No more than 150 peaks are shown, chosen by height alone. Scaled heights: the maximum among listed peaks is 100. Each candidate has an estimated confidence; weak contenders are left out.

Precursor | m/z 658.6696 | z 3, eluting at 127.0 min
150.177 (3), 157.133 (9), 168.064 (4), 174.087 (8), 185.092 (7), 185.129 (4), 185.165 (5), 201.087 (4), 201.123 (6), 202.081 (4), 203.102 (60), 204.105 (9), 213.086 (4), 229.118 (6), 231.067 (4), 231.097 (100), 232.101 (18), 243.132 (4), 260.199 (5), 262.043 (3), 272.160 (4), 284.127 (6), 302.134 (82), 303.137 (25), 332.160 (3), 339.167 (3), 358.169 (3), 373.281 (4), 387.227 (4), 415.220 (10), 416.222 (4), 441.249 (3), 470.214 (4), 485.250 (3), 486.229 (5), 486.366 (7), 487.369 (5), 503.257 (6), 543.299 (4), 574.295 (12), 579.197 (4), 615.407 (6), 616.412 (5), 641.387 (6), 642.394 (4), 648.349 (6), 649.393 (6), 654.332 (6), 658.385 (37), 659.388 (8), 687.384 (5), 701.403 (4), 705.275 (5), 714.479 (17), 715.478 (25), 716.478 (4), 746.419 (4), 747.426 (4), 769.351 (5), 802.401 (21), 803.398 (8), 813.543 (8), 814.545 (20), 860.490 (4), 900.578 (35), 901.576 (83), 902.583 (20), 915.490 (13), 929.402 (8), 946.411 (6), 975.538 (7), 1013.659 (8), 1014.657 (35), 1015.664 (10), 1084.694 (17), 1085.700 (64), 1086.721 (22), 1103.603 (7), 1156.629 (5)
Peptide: NSPENYLAGLLDLAQNNK
ID confidence: 90%
PTMs: none; Calculated mass: 1972.9854 Da; Error: +0.8 ppm; Intensity explained: 11%; Bonds covered: 10 of 17; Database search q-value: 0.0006; Precursor neutral mass: 1972.987 Da
Assigned peaks:
- 174.09: a(2)
- 202.08: b(2)
- 358.17: y(3)-NH3
- 486.23: y(4)-NH3
- 503.26: y(4)
- 543.30: y(10)^2+
- 574.30: y(5)
- 687.38: y(6)
- 705.28: b(6)
- 802.40: y(7)
- 803.40: y(7) isotope
- 915.49: y(8)
- 929.40: b(9)-NH3
- 946.41: b(9)
- 1156.63: y(11)
Apparently also in the isolation window: TEALSVVELLLK [z=2] - b(2) 231.10, y(2) 260.20, b(3) 302.13, y(3) 373.28, b(4) 415.22, y(4) 486.37, y(5) 615.41, y(6) 714.48, y(7) 813.54, y(8) 900.58, y(9) 1013.66, y(10) 1084.69

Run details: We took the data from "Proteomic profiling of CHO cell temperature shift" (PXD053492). Source species: Cricetulus griseus. The protease used was trypsin. Instrument: Orbitrap Eclipse; fragmentation: HCD.